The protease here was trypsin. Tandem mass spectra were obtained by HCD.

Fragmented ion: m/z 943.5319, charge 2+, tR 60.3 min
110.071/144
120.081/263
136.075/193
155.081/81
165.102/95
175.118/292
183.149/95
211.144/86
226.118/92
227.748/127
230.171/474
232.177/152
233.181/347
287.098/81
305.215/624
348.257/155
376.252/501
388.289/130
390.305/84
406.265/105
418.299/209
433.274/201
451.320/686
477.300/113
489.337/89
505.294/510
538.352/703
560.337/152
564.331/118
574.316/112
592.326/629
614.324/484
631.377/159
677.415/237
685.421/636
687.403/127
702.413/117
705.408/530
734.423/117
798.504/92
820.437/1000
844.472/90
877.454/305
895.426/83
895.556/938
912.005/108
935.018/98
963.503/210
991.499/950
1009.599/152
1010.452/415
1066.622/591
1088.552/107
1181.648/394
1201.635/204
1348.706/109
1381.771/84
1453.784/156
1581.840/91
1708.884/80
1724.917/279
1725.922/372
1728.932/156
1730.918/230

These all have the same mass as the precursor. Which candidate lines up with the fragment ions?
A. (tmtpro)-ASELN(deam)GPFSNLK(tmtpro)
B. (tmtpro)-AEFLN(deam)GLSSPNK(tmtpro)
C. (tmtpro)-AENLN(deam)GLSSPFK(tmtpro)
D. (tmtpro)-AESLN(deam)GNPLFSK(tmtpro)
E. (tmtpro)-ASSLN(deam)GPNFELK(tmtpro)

D - (tmtpro)-AESLN(deam)GNPLFSK(tmtpro).

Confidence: almost certain
Peak identities: y1 at 451.320 | y2 at 538.352 | y3 at 685.421 | y4 at 798.504 | y5 at 895.556 | y6 at 1009.599 | y7 at 1066.622 | y8 at 1181.648 | y10 at 1381.771 | b1 at 376.252 | b2 at 505.294 | b3 at 592.326 | b4 at 705.408 | b5 at 820.437 | b6 at 877.454 | b7 at 991.499 | b8 at 1088.552 | b9 at 1201.635 | b10 at 1348.706 | b3-H2O at 574.316 | b4-H2O at 687.403 | a1 at 348.257 | a2 at 477.300 | a3 at 564.331 | a4 at 677.415 | a7 at 963.503 | precursor-NH3 2+ at 935.018 | int. PL-CO at 183.149 | int. PL at 211.144 | int. N(deam)GN at 287.098 | Imm-F at 120.081 | whole tag at 305.215